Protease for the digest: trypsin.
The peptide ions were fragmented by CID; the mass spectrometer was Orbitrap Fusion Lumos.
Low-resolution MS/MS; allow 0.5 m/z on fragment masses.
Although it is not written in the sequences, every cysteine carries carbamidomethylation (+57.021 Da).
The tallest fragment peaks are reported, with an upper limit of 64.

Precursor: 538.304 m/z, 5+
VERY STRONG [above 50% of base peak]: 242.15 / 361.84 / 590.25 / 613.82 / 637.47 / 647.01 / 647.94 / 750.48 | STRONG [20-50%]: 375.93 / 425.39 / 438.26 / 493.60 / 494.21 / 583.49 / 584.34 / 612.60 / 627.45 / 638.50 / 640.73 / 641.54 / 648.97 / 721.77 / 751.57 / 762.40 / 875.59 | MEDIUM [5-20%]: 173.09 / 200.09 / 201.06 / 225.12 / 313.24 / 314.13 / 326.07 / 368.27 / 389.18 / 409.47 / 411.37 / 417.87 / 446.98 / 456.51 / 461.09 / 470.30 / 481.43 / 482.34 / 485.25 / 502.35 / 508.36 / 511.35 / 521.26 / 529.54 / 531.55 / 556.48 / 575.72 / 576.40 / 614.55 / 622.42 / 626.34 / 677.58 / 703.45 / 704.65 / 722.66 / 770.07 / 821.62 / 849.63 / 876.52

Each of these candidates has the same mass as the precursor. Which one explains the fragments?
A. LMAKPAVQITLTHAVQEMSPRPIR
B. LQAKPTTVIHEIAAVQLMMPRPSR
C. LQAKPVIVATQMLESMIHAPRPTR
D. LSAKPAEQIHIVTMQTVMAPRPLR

Final answer: C, LQAKPVIVATQMLESMIHAPRPTR.

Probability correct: 99%
Marked peaks:
mz,ion
225.12,b2-NH3
242.15,b2
313.24,b3
375.93,b7++
425.39,b8++
461.09,b9++
511.35,b10++ or y4-H2O
521.26,b5-NH3
583.49,y10++
590.25,y15+++
613.82,y16+++
626.34,y5
637.47,b6
638.50,b6 13C
647.01,y17+++
704.65,y12++
750.48,b7
751.57,b7 13C
770.07,y13++
849.63,b8